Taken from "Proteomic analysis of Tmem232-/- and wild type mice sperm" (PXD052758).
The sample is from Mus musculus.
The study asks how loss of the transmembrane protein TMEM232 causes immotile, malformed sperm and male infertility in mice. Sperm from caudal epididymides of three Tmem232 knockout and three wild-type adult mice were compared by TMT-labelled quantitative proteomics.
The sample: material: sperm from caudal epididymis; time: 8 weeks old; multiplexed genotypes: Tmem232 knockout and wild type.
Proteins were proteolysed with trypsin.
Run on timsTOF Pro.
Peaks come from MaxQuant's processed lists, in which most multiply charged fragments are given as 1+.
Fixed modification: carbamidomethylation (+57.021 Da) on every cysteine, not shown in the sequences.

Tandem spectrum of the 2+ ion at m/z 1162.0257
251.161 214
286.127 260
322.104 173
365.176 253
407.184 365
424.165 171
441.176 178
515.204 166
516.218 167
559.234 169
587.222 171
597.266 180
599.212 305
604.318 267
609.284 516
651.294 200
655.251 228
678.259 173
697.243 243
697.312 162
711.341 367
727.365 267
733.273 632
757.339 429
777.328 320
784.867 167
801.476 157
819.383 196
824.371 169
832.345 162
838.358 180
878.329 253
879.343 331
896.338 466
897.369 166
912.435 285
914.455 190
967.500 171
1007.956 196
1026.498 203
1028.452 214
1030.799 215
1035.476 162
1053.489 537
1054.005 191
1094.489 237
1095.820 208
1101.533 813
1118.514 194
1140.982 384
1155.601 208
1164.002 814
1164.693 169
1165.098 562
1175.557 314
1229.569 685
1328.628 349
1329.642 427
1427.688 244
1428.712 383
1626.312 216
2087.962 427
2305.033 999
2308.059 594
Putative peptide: W(diox)GEAGAEYVVESTGVFTTMEK
Estimated confidence: outside chance
Measured neutral mass: 2322.037 Da
Fragment annotation: y5 at 609.284, y8 at 912.435, y11 at 1229.569, y12 at 1328.628, y13 at 1427.688, b7 at 733.273, b8 at 896.338, b10 at 1094.489, y20-NH3 at 2087.962, b8-H2O at 878.329, y12 M+1 at 1329.642